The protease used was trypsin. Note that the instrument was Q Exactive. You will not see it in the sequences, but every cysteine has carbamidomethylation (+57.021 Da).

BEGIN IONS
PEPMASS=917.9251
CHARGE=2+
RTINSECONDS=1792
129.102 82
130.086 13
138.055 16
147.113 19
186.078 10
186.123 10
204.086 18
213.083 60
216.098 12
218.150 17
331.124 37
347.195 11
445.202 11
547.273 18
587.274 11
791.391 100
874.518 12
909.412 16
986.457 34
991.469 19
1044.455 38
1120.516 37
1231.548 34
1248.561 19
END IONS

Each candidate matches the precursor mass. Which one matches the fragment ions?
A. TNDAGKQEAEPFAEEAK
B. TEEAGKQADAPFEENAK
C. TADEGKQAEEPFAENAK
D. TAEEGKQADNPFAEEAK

The answer is TNDAGKQEAEPFAEEAK, option A. Per candidate, the matched b and y ions number 12 for A, 2 for B, 2 for C and 6 for D.

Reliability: confident
Ion assignments: 147.11 = y1, 218.15 = y2, 347.20 = y3, 547.27 = y5, 791.39 = y7, 991.47 = y9, 1120.52 = y10, 1248.56 = y11, 216.10 = b2, 331.12 = b3, 587.27 = b6, 1044.46 = b10, 129.10 = y1-H2O, 130.09 = y1-NH3, 1231.55 = y11-NH3, 909.41 = precursor-NH3^2, 186.12 = GK internal